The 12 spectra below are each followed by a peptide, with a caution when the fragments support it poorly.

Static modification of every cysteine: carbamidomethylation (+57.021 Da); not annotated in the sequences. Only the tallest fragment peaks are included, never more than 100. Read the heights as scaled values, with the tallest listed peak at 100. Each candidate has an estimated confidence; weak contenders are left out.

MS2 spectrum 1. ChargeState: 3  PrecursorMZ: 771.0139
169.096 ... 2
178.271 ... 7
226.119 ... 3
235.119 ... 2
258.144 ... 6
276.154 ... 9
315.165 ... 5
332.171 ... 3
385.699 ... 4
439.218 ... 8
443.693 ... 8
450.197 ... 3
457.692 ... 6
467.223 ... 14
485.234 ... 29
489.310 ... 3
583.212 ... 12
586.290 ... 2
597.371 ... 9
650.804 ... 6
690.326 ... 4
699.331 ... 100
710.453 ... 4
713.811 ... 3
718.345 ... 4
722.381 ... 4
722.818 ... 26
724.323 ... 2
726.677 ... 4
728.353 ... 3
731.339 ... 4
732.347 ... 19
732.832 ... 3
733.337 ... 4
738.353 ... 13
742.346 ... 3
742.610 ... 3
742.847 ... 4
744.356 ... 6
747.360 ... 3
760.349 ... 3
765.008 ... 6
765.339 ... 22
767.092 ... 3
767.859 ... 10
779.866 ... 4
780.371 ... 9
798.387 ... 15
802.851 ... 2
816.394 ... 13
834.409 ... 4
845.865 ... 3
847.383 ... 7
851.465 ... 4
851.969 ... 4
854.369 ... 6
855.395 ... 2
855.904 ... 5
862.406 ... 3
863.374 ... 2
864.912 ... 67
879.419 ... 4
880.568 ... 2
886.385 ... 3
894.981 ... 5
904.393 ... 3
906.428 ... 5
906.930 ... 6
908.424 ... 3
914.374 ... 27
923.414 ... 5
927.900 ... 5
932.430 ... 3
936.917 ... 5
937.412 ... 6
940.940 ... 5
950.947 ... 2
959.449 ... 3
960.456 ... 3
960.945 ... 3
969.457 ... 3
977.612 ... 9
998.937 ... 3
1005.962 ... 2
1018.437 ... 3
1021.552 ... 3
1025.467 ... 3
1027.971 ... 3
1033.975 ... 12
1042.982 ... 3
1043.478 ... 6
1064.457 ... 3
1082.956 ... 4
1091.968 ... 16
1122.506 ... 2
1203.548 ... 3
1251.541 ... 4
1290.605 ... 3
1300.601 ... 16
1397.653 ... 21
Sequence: KGEST(+79.97)PPHPPENLSSSFYEK (very likely, 85%); or KGES(+79.97)TPPHPPENLSSSFYEK (long shot, 15%)
Elemental formula: C99H148N25O37P; Bonds covered: 14 of 19; Residues whose order the peaks leave open: G2-E3, S4-T5, E11-N12
Marked peaks under the best match: b2-NH3 = 169.096 | internal PH = 235.119 | y2-H2O = 258.144 | y2 = 276.154 | b3 = 315.165 | internal PPH = 332.171 | y3 = 439.218 | b8++ = 457.692 | b5-H3PO4 = 485.234 | b5 = 583.212 | y4 = 586.290 | y11++ = 650.804 | y12-H2O++ = 690.326 | y12++ = 699.331 | b13++ = 732.832 | b13++ iso1 = 733.337 | prec-H3PO4+++ = 738.353 | y6-H2O = 742.346 | y6 = 760.349 | prec-H2O+++ = 765.008 | prec-NH3+++ = 765.339 | y13++ = 767.859 | y7 = 847.383 | b16-H2O++ = 854.369 | y15-H2O++ = 855.904 | b16++ = 863.374 | y15++ = 864.912 | a8 = 886.385 | y16-H3PO4++ = 906.428 | y16-H3PO4++ iso1 = 906.930 | b8 = 914.374 | b17-H2O++ = 927.900 | b17++ = 936.917 | b17++ iso1 = 937.412 | y8 = 960.456 | b18-H3PO4++ = 969.457 | y17++ = 998.937 | b18++ = 1018.437 | b19-H3PO4++ = 1033.975 | y19-H3PO4++ = 1042.982 | y19-H3PO4++ iso1 = 1043.478 | b19++ = 1082.956 | y19++ = 1091.968 | y10 = 1203.548 | y11 = 1300.601 | y12 = 1397.653

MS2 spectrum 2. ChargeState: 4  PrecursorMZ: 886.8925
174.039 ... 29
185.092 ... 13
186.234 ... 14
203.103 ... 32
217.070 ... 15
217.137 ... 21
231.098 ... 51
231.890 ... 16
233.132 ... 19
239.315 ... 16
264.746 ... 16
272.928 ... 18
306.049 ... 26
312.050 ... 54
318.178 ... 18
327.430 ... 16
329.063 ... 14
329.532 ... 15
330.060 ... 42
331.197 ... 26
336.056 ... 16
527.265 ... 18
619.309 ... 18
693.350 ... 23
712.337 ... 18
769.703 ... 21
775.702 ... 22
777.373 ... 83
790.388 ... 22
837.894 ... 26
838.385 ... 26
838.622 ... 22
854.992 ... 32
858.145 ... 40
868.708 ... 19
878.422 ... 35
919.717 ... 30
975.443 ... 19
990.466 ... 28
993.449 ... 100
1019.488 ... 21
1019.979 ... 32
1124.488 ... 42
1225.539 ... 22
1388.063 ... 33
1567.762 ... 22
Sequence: unassigned

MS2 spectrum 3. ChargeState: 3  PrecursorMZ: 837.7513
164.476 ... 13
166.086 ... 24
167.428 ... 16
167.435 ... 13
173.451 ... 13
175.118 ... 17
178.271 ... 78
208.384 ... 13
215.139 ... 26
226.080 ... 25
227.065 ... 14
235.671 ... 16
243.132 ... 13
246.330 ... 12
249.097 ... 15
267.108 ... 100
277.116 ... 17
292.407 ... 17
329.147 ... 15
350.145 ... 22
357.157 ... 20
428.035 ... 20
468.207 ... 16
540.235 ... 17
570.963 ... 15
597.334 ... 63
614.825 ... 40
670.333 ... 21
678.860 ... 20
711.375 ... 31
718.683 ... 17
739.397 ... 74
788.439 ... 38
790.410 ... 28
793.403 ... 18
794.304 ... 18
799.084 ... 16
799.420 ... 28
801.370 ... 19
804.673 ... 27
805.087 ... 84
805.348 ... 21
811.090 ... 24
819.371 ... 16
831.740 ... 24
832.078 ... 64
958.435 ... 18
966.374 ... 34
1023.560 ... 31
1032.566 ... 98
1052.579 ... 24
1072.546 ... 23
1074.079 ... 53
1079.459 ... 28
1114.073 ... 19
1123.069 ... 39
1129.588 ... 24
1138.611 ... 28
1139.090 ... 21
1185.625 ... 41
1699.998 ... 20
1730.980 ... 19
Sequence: not identified

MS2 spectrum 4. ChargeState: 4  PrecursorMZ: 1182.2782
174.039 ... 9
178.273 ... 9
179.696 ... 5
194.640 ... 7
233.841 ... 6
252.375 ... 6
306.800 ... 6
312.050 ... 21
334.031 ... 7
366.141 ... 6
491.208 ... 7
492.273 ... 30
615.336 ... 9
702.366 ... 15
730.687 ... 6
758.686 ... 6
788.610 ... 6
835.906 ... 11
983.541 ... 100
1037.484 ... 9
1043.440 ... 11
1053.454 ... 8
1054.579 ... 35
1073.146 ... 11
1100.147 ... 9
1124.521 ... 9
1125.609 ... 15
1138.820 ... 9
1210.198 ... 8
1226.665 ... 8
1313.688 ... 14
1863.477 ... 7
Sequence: no peptide assigned

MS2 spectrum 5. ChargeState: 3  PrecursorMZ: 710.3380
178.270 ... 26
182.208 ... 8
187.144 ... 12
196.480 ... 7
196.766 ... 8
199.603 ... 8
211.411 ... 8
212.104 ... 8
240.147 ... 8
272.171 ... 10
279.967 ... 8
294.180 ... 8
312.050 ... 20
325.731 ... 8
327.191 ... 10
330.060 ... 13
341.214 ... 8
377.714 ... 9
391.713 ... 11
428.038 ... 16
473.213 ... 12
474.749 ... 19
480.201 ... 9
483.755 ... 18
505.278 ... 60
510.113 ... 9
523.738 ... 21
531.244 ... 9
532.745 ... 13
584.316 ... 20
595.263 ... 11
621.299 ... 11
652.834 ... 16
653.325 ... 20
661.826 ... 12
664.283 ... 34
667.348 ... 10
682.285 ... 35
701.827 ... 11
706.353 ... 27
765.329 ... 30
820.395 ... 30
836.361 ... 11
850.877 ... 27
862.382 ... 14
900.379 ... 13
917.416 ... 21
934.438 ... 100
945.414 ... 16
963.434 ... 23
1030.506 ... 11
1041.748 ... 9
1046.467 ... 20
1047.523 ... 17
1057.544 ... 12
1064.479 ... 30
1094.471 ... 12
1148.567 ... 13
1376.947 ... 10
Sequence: RGS(+79.97)TISPTTTINNSNPNFK (likely, 65%); or RGST(+79.97)ISPTTTINNSNPNFK (long shot, 25%); or RGSTIS(+79.97)PTTTINNSNPNFK (long shot, 5%)
Marked peaks under the best match: internal NP = 212.104 | y2 = 294.180 | b8-H3PO4++ = 391.713 | internal NPNF = 473.213 | y4 = 505.278 | b10-H2O++ = 532.745 | b6-H3PO4 = 584.316 | b5 = 595.263 | b6-H2O = 664.283 | y6 = 706.353 | y7 = 820.395 | b8-H2O = 862.382 | y8-NH3 = 917.416 | y8 = 934.438 | b9-H2O = 963.434 | y9 = 1047.523 | b10-H2O = 1064.479 | y10 = 1148.567

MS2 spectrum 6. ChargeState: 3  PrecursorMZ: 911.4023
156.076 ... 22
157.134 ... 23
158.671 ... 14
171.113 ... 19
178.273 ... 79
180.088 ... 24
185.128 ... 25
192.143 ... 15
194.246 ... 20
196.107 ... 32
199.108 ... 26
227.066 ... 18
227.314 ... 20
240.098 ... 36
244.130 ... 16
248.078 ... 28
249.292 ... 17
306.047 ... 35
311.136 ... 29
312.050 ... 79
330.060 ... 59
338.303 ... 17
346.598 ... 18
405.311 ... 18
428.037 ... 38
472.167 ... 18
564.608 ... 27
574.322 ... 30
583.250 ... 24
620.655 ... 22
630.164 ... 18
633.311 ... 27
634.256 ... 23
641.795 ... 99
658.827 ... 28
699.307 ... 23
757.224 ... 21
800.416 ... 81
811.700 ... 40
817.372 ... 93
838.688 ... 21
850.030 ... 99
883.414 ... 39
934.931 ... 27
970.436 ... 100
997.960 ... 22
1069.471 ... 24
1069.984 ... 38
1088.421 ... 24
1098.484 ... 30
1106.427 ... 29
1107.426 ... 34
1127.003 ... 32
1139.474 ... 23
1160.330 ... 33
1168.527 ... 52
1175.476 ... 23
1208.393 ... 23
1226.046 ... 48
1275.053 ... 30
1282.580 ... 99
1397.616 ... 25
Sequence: no peptide assigned

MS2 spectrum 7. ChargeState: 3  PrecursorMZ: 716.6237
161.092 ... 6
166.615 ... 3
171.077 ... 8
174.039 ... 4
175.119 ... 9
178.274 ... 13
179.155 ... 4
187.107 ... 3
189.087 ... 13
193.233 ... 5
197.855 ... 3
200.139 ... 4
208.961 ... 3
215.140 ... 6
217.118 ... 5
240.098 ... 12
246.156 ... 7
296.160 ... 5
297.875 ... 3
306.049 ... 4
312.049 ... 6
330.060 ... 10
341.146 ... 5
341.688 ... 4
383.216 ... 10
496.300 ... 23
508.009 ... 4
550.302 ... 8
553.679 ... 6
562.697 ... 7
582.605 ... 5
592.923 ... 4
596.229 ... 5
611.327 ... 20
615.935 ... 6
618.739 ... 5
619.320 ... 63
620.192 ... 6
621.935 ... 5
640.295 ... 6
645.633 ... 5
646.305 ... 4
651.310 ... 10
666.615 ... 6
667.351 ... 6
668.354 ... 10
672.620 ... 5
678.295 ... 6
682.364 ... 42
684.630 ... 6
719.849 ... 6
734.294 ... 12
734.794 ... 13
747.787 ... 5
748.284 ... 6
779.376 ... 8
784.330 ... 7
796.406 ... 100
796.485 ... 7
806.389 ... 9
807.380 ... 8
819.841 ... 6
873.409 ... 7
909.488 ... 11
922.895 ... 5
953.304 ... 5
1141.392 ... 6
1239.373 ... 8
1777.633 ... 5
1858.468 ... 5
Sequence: TSS(+79.97)T(+79.97)SSHYNNINADLHAR (long shot, 20%); or TS(+79.97)S(+79.97)TSSHYNNINADLHAR (long shot, 15%); or TSSTS(+79.97)S(+79.97)HYNNINADLHAR (long shot, 10%); or TSS(+79.97)TSS(+79.97)HYNNINADLHAR (long shot, 10%)
Marked peaks under the best match: a2 = 161.092 | b2-H2O = 171.077 | y1 = 175.119 | b2 = 189.087 | y2 = 246.156 | y6++ = 341.688 | y3 = 383.216 | y4 = 496.300 | y5 = 611.327 | b10++ = 620.192 | y6 = 682.364 | y7-NH3 = 779.376 | y7 = 796.406 | y14++ = 806.389 | y8 = 909.488 | b10-H3PO4 = 1141.392 | b10 = 1239.373

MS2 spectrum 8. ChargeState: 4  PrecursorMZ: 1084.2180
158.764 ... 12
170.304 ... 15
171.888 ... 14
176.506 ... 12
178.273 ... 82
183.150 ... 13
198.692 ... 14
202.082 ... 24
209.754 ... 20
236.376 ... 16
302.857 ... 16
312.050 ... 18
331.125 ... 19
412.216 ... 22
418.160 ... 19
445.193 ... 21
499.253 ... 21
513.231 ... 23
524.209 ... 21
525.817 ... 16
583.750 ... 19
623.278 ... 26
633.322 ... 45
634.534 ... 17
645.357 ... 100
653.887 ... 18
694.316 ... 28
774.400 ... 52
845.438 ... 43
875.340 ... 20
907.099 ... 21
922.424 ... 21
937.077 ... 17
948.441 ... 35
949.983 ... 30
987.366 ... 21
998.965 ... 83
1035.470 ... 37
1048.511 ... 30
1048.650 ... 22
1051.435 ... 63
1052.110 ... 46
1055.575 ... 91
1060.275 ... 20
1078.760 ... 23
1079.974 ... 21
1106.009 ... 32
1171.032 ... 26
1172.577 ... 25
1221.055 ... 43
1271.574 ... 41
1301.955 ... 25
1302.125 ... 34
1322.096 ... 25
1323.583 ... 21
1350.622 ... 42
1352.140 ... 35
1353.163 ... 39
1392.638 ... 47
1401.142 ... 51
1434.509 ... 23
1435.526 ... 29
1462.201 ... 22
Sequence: unassigned

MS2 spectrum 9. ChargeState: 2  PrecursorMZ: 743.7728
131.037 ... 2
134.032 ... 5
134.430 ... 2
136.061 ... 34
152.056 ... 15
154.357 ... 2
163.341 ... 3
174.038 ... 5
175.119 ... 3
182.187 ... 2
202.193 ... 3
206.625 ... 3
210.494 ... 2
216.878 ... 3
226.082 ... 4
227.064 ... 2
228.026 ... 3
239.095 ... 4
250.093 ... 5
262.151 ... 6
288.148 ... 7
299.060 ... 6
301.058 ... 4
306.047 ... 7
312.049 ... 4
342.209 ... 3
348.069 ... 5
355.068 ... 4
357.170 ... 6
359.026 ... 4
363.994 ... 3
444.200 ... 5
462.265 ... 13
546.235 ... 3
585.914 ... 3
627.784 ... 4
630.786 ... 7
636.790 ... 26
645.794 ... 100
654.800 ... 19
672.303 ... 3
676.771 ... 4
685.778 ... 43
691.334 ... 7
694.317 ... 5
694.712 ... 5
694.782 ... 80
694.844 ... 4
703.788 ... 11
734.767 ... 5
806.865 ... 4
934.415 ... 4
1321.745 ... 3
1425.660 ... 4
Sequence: RMS(+79.97)SSS(+79.97)GGDSISR (toss-up, 55%); or RMS(+79.97)SS(+79.97)SGGDSISR (long shot, 30%); or RMS(+79.97)S(+79.97)SSGGDSISR (long shot, 5%)
Marked peaks under the best match: y1 = 175.119 | y2 = 262.151 | b2 = 288.148 | b3-H3PO4 = 357.170 | b4-H3PO4 = 444.200 | y4 = 462.265 | y7 = 691.334 | prec-H3PO4++ = 694.782 | prec-H2O++ = 734.767 | y10-H3PO4 = 934.415

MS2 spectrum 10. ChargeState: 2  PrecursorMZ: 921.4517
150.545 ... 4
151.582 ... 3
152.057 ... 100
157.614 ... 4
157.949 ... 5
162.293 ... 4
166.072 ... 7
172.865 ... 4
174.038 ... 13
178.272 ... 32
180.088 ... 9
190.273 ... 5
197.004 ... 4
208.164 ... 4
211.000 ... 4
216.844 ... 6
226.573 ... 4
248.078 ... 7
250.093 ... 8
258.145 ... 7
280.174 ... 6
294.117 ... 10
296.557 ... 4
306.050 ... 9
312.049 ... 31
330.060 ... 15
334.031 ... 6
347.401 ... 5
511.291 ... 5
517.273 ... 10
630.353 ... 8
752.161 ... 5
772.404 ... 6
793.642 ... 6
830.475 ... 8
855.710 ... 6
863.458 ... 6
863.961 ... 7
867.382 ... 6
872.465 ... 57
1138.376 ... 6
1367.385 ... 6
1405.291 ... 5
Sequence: no confident match

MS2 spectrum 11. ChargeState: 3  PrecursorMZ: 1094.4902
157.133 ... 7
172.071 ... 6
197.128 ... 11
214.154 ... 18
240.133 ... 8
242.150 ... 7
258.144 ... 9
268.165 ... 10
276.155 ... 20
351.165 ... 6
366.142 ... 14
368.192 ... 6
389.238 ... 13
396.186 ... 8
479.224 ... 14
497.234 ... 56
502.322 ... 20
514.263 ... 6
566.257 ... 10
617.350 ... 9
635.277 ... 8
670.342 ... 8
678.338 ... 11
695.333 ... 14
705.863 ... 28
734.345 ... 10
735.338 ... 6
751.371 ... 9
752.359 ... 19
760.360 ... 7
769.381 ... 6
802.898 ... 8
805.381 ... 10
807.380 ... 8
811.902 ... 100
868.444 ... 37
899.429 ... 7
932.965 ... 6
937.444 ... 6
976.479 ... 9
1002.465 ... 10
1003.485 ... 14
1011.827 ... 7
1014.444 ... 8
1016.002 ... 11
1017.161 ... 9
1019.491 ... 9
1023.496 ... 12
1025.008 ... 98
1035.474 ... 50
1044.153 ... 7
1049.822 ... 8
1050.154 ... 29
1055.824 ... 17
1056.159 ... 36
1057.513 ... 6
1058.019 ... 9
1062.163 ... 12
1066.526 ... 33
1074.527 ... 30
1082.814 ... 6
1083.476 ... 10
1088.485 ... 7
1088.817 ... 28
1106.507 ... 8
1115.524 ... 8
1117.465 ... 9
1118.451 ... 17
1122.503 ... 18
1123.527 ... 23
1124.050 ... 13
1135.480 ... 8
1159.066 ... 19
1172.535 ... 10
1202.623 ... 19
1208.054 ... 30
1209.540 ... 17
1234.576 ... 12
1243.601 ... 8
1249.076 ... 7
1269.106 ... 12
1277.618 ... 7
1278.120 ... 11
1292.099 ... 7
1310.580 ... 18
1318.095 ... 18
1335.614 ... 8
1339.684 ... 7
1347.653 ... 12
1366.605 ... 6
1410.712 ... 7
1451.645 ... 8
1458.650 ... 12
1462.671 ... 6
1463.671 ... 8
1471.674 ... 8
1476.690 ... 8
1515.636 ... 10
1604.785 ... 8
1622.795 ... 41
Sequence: QLGNTSS(+79.97)VANT(+79.97)PSEIPDAHKAEQEDIIEK (likely, 70%); or QLGNTS(+79.97)SVANT(+79.97)PSEIPDAHKAEQEDIIEK (long shot, 30%)
Marked peaks under the best match: internal GN = 172.071 | a2 = 214.154 | b2 = 242.150 | y2-H2O = 258.144 | y2 = 276.155 | y3 = 389.238 | b4-NH3 = 396.186 | b5-NH3 = 497.234 | y4 = 502.322 | b5 = 514.263 | y5 = 617.350 | y11++ = 670.342 | y12++ = 705.863 | b8-H3PO4 = 769.381 | y14-H2O++ = 802.898 | y14++ = 811.902 | y15++ = 868.444 | y16++ = 932.965 | y17++ = 976.479 | y8 = 1003.485 | y18-H2O++ = 1016.002 | y18++ = 1025.008 | y19-H3PO4++ = 1066.526 | y9 = 1074.527 | prec-H2O+++ = 1088.485 | prec-NH3+++ = 1088.817 | y19-H2O++ = 1106.507 | y19++ = 1115.524 | b11-H3PO4 = 1135.480 | y21-H3PO4++ = 1159.066 | y20++ = 1172.535 | y10 = 1202.623 | y21++ = 1208.054 | y22-NH3++ = 1249.076 | y23-H3PO4++ = 1292.099 | y24-H3PO4++ = 1335.614 | y11 = 1339.684 | y12 = 1410.712 | y27-H3PO4++ = 1471.674 | y14-H2O = 1604.785 | y14 = 1622.795

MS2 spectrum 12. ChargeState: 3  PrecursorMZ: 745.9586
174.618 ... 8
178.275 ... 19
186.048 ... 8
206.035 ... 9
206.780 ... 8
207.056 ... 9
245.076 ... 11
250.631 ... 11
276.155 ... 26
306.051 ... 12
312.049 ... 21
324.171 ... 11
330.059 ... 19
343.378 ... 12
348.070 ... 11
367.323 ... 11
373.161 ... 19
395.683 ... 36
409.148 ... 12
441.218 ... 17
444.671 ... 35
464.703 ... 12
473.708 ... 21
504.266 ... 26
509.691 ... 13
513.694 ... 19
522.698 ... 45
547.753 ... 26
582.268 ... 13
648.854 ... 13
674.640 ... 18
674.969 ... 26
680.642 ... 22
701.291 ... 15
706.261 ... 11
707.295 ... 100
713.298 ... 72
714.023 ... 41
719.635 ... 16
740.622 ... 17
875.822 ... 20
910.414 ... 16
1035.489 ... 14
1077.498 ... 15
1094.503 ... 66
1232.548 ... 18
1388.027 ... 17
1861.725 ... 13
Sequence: not identified

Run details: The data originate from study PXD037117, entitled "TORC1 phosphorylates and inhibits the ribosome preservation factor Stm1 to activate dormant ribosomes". Species listed for the study: Saccharomyces cerevisiae and Homo sapiens. Instrument used: Orbitrap Fusion Lumos.